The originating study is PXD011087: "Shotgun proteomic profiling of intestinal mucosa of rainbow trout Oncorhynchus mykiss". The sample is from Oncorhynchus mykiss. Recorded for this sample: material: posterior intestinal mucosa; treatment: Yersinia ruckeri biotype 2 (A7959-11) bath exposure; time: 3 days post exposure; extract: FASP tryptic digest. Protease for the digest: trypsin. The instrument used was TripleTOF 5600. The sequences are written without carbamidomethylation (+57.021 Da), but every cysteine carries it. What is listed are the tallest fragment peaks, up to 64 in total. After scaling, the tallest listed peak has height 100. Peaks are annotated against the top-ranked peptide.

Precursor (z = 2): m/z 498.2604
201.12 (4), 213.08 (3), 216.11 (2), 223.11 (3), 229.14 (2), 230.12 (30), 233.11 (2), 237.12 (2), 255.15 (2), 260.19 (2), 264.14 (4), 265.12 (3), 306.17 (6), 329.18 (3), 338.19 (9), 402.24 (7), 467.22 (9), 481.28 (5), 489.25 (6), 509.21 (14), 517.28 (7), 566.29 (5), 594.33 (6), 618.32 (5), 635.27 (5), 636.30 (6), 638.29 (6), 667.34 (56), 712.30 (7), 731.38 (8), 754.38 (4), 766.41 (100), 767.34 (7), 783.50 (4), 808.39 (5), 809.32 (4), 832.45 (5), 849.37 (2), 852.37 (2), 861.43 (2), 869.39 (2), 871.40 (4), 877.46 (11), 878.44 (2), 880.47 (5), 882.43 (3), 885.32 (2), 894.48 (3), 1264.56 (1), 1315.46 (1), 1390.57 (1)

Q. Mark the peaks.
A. VT internal 201.12 | b2 230.12 | b3 329.18 | y2 338.19 | y3 467.22 | parent-H2O++ 489.25 | y4 566.29 | y5 667.34 | y6 766.41 | y7-NH3 877.46 | y7 894.48

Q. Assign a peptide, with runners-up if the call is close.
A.
1) TQVTVEYR, probability 99%

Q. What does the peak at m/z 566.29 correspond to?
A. What appears at m/z 566.29 is y4, namely the last 4 residues (VEYR), charge 1+.

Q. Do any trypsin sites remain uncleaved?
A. Zero.